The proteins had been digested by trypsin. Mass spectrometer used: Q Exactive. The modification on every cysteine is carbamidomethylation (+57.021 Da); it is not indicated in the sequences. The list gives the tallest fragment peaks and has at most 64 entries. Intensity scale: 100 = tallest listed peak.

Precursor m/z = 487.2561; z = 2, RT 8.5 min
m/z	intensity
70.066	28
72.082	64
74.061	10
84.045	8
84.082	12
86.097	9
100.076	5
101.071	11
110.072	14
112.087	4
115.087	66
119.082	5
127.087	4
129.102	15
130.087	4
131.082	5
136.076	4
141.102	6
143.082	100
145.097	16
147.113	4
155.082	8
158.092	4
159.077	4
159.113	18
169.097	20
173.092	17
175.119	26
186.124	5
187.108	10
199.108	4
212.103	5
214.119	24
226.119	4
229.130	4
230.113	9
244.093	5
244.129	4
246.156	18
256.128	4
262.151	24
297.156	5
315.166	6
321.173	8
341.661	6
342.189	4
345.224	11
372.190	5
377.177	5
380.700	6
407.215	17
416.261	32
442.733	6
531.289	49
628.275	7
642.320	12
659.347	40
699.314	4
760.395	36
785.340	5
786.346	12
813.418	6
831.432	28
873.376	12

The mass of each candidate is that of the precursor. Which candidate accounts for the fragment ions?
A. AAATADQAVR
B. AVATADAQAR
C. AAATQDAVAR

Selected: C, AAATQDAVAR. The b and y ion matches total 9 for A, 2 for B and 12 for C.

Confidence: 99%
Peaks accounted for: 175.119 = y1, 246.156 = y2, 345.224 = y3, 416.261 = y4, 531.289 = y5, 659.347 = y6, 760.395 = y7, 380.700 = y7^2, 831.432 = y8, 143.082 = b2, 214.119 = b3, 315.166 = b4, 158.092 = y1-NH3, 229.130 = y2-NH3, 642.320 = y6-NH3, 321.173 = y6-H2O^2, 372.190 = y7-NH3^2, 813.418 = y8-H2O, 407.215 = y8-H2O^2, 442.733 = y9-H2O^2, 297.156 = b4-H2O, 115.087 = a2, 186.124 = a3, 145.097 = int. AT-CO, 155.082 = int. AT-H2O, 173.092 = int. AT, 212.103 = int. TQ-H2O, 226.119 = int. AAT-H2O, 230.113 = int. TQ, 244.093 = int. QD, 244.129 = int. AAT, 72.082 = imm V, 74.061 = imm T, 84.045 = imm Q-NH3, 101.071 = imm Q, 112.087 = imm R-NH3